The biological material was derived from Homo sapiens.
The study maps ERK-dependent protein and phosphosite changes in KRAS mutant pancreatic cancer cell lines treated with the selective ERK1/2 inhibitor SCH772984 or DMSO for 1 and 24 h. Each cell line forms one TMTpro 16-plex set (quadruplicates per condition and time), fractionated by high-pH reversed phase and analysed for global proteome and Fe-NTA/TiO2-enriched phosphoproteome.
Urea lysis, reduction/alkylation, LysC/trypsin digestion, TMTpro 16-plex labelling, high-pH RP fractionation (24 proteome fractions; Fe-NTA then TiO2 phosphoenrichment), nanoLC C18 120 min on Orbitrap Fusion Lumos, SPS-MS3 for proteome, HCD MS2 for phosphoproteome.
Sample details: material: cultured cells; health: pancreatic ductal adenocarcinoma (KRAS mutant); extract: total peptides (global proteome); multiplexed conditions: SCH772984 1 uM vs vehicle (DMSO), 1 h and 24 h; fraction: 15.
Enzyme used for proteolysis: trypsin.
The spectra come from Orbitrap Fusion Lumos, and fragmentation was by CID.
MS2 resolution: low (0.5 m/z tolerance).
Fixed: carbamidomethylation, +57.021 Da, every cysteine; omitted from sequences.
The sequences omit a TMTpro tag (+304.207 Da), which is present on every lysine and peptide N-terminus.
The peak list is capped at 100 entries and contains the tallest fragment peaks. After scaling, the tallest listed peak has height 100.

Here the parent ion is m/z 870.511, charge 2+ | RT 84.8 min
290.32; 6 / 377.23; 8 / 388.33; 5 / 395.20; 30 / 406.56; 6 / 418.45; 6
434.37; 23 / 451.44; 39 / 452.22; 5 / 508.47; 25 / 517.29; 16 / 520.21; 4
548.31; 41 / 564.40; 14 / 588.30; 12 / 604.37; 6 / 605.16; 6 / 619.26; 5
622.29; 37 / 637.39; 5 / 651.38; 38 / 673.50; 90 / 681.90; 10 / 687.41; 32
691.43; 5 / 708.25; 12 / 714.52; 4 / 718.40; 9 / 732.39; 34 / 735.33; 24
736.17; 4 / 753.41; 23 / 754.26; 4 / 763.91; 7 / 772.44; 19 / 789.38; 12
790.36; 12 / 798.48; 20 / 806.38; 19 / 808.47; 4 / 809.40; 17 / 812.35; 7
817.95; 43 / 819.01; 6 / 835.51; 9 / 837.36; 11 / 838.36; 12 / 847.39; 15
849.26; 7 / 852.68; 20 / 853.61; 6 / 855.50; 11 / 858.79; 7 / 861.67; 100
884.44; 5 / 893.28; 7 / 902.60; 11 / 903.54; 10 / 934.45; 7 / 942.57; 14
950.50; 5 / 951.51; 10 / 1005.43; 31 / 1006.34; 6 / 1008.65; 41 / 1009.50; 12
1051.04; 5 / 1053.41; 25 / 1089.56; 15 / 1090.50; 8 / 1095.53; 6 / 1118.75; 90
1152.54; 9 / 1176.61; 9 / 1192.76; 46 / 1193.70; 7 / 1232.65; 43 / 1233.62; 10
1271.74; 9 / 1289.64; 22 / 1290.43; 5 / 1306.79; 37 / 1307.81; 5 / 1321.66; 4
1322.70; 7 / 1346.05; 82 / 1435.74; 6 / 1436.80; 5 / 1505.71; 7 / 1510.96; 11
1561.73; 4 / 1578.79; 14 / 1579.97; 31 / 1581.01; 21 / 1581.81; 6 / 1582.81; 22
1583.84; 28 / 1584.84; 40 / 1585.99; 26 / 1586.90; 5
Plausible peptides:
* ENPSPLFSIK (prob. 0.99)
Mods: only the fixed ones
Theoretical neutral mass: 1739.0115 Da
Explained intensity: 31%
Backbone bonds with an ion: 7 of 9
Taxon: Homo sapiens
Precursor neutral mass: 1739.007 Da
Interpreted peaks: b1 434.37 | y1 451.44 | b2 548.31 | y2 564.40 | y3 651.38 | b4-H2O 714.52 | b4 732.39 | y4 798.48 | b5-NH3 812.35 | parent-H2O^2 861.67 | b6 942.57 | y6 1008.65 | y6 13C 1009.50 | b7 1089.56 | b7 13C 1090.50 | b8 1176.61 | y8 1192.76 | y8 13C 1193.70 | b9-H2O 1271.74 | b9 1289.64 | y9 1306.79 | y9 13C 1307.81